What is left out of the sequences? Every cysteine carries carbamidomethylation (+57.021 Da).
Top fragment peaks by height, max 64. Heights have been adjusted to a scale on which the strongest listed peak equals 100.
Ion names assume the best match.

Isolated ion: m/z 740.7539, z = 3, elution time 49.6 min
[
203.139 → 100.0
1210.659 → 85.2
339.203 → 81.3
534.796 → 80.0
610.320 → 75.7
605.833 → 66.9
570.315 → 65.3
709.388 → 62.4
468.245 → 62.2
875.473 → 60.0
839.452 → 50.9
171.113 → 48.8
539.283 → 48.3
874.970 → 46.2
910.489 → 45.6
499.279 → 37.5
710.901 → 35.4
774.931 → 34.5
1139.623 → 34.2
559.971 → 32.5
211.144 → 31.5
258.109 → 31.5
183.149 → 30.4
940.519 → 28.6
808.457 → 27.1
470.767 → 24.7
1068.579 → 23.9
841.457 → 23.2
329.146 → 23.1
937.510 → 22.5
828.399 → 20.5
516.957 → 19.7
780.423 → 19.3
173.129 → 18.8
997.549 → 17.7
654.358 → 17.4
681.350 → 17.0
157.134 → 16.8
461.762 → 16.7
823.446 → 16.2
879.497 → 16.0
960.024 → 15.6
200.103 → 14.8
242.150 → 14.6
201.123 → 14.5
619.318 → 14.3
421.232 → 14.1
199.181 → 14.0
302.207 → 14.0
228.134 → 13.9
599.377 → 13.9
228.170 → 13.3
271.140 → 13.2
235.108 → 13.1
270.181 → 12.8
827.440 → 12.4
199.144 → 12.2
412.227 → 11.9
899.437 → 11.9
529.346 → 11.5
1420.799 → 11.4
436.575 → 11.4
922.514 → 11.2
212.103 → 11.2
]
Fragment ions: 171.113 internal-AV, 173.129 internal-TV-CO, 199.144 internal-VV, 200.103 internal-GAA, 201.123 internal-TV, 203.139 y2, 211.144 b2-NH3, 228.134 internal-VGA, 228.170 b2, 242.150 internal-LQ, 258.109 internal-QE, 270.181 internal-AVV, 271.140 internal-GAAA, 302.207 y3, 329.146 internal-QEA, 339.203 internal-PLQ, 412.227 b7-H2O 2+, 421.232 b7 2+, 461.762 b8-H2O 2+, 468.245 internal-PLQE, 470.767 b8 2+, 499.279 b9 2+, 534.796 b10 2+, 539.283 internal-PLQEA, 570.315 b11 2+, 605.833 b12 2+, 610.320 internal-PLQEAA, 654.358 b13 2+, 710.901 b14 2+, 774.931 b15 2+, 823.446 b7-H2O, 839.452 b16 2+, 841.457 b7, 874.970 b17 2+, 875.473 b17 2+ iso1, 910.489 b18 2+, 922.514 b8-H2O, 940.519 b8, 960.024 b19 2+, 997.549 b9, 1068.579 b10, 1139.623 b11, 1210.659 b12, 1420.799 b14
Best hit: KVHDFLTVGAAAPLQEAAVVAL, probability 99%
Calculated mass: 2219.2314 Da
Precursor mass error: +3.8 ppm
Intensity explained: 79%
Protein: Aminotransferase (Cthe_2793, A3DJ63)
Residues: 256-277
Neutral mass: 2219.240 Da
Cleavage: one end was not made by the enzyme
Order not shown by the fragments: K1-V2, H3-T7, A21-L22

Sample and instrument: The sample: organism: SEM1b microbial consortium (Ruminiclostridium thermocellum, Coprothermobacter proteolyticus, Methanothermobacter thermautotrophicus and others); material: cells from culture; medium: spruce cellulose medium; time: 38 h. The protease here was trypsin. For these measurements the instrument was Q Exactive and fragmentation was done by HCD.